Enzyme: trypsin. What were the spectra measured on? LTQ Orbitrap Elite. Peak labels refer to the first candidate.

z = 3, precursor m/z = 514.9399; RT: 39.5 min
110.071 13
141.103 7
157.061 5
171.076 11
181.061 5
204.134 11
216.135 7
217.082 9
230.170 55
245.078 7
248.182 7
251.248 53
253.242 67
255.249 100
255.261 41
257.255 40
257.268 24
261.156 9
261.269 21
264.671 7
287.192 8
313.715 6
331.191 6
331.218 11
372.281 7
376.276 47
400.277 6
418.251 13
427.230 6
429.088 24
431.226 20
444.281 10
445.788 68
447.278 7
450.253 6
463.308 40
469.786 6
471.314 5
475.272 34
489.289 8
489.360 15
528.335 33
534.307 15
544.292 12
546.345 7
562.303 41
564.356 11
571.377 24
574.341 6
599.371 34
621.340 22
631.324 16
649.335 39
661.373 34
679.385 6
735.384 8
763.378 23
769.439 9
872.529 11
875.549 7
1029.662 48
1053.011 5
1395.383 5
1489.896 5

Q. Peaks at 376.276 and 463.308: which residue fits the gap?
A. Between the peaks lies a gap of 87.032, matching serine (S), for which the residue mass is 87.032.

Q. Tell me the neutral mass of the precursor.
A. Applying (m/z − 1.00728) × 3 yields 1541.798 Da.

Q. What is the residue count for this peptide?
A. Residues: 11.

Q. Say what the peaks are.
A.
376.276,y1
463.308,y2
564.356,y3
679.385,y4
331.218,b1
418.251,b2
475.272,b3
562.303,b4
649.335,b5
763.378,b6
546.345,y3-18
661.373,y4-18
331.191,y4-18^2
544.292,b4-18
631.324,b5-18
447.278,a3
534.307,a4
621.340,a5
735.384,a6
230.170,tag ion

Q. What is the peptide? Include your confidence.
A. [+229.1629]-TSGSSNTDTSK[+229.1629] (prob. 99%)